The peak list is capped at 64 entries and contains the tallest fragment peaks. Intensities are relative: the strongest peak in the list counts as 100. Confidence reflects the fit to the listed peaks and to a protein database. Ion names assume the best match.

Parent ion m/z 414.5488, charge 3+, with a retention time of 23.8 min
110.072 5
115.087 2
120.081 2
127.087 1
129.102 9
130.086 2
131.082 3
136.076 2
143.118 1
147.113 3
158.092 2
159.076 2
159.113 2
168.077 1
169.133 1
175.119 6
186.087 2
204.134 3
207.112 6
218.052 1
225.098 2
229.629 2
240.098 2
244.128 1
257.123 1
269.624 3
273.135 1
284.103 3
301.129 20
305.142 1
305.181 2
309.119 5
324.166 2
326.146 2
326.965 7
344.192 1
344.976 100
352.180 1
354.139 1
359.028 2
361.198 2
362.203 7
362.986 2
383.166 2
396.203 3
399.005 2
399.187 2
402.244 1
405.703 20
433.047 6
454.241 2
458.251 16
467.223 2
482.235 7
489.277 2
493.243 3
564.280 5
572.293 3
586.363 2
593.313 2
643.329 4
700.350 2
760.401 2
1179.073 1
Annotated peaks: 147.11 is y1; 204.13 is y2; 305.18 is y3; 362.20 is y4; 493.24 is y5; 564.28 is y6; 760.40 is y8; 159.08 is b2; 383.17 is b4; 482.24 is b5; 129.10 is y1-H2O; 130.09 is y1-NH3; 344.19 is y4-H2O; 131.08 is a2; 454.24 is a5; 110.07 is immonium H
Call: SASHVPVAMGTGK
Posterior probability: 0.90
Precursor error: +0.9 ppm
Share of listed intensity explained: 18%
Source protein: WD40 repeat-containing protein (A0A0F7SMJ7)
Protein positions: 264-276
Measured neutral mass: 1240.625 Da
Residues whose order the peaks leave open: S1-A2, S3-H4, P6-V7

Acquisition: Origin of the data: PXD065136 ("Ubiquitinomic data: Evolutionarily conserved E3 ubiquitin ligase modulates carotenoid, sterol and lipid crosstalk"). Sample source (organism): Phaffia rhodozyma. Sample details: strain: CBS 6938; material: cells; time: 12 h culture; extract: K-ε-GG ubiquitin remnant peptide enrichment. The proteins had been digested by trypsin. Acquired on Q Exactive HF-X with HCD.